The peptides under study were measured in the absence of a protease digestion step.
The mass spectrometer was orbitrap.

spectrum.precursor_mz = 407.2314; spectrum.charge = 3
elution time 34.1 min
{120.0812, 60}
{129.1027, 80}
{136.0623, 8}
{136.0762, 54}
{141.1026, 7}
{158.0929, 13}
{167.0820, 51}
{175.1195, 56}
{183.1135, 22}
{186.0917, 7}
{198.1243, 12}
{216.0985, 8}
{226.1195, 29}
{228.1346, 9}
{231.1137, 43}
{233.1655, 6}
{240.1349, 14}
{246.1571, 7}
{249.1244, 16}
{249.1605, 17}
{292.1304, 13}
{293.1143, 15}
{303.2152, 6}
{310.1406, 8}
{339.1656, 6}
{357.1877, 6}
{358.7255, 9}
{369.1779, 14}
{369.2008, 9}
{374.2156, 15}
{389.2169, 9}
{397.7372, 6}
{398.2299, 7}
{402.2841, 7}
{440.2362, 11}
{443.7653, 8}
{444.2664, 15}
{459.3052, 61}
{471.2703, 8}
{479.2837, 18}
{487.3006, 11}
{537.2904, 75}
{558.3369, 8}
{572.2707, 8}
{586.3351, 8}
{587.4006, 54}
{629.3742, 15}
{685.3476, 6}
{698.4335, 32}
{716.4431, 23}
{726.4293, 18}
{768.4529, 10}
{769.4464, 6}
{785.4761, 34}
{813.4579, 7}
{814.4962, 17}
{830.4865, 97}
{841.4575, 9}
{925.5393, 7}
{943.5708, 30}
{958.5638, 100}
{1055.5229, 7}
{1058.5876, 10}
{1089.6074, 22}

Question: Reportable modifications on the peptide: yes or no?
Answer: Modifications to report: none.

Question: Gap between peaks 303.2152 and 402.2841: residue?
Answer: Between the peaks lies a gap of 99.0689, matching valine (V), for which the residue mass is 99.0684.

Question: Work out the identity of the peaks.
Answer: y1 +R at 175.1195, y2 +K at 303.2152, y3 +V at 402.2841, y4 +G at 459.3052, y5 +K at 587.4006, y6 +E at 716.4431, y6 2+ at 358.7255, y7 +N at 830.4865, y8 +I at 943.5708, y1-NH3 at 158.0929, y6-H2O at 698.4335, y7-NH3 at 813.4579, a2 at 249.1244, imm(F) at 120.0812

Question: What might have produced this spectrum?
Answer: EFINEKGVKR
Match confidence: confident, 99%